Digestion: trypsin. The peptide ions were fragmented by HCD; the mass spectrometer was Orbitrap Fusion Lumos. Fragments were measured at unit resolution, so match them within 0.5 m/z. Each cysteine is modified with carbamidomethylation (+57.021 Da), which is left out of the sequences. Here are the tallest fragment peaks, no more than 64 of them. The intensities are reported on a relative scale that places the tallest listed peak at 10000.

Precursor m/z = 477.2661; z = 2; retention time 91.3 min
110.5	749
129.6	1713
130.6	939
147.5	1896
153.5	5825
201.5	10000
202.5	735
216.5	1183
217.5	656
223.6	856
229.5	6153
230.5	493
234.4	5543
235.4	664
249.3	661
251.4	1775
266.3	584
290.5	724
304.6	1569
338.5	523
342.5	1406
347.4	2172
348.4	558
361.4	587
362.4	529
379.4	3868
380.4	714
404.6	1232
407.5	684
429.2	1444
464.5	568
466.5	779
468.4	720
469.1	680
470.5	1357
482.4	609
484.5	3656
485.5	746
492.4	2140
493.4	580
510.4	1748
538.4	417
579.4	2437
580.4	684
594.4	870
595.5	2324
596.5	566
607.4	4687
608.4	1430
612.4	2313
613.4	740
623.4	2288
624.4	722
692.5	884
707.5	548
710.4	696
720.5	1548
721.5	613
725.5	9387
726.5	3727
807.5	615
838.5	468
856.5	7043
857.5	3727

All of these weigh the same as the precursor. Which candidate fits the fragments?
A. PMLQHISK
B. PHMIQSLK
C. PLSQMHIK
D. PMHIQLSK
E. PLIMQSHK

A, PMLQHISK. Matched b and y ions: 16 for A, 9 for B, 6 for C, 12 for D and 5 for E.

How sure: 99%
Assigned peaks:
725.5 y6
856.5 y7
234.4 y2
607.4 b5
726.5 y6 isotope
857.5 y7 isotope
484.5 y4
579.4 a5
595.5 y5-NH3
612.4 y5
347.4 y3
720.5 b6
429.2 y7(2+)
608.4 b5 isotope
342.5 b3
470.5 b4
404.6 b7(2+)
692.5 a6
594.4 y5-H2O
466.5 y4-H2O
485.5 y4 isotope
613.4 y5 isotope
468.4 precursor-H2O(2+)
807.5 b7
721.5 b6 isotope
596.5 y5-NH3 isotope
707.5 y6-H2O
838.5 y7-H2O